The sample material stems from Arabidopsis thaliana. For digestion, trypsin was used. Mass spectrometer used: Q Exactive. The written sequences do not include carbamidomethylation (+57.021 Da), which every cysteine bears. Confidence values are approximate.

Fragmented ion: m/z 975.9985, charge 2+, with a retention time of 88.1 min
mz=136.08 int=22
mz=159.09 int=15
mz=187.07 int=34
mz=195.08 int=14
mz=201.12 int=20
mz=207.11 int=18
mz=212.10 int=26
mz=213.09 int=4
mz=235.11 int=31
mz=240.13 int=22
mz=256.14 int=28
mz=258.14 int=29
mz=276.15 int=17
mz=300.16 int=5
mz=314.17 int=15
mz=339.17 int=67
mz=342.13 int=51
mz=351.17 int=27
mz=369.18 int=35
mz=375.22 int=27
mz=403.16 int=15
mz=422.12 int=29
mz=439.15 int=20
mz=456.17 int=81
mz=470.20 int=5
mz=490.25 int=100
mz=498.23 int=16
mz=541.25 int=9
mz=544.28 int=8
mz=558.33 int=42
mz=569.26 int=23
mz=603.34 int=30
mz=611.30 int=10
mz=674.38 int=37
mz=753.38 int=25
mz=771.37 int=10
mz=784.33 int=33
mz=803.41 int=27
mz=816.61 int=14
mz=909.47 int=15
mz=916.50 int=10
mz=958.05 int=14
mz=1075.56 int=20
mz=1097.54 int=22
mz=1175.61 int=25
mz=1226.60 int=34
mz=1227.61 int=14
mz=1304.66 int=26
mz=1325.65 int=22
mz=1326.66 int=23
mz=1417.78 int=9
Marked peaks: {"276.15": "y2", "375.22": "y3", "490.25": "y4", "603.34": "y5", "674.38": "y6", "803.41": "y7", "916.50": "y8", "1175.61": "y11", "1304.66": "y12", "187.07": "b2", "300.16": "b3", "258.14": "y2-H2O", "369.18": "b4-H2O", "314.17": "internal ALE"}
Assignment: EGLSFIETSALEALN[Deamidated]VEK
Confidence: confident
Competing matches: none
Modifications: deamidation on N15
Molecular formula: C86H139N19O32
Intensity explained: 33%
Residues the ladder does not order: E1-G2, S4-I6, T8-A10, E17-K18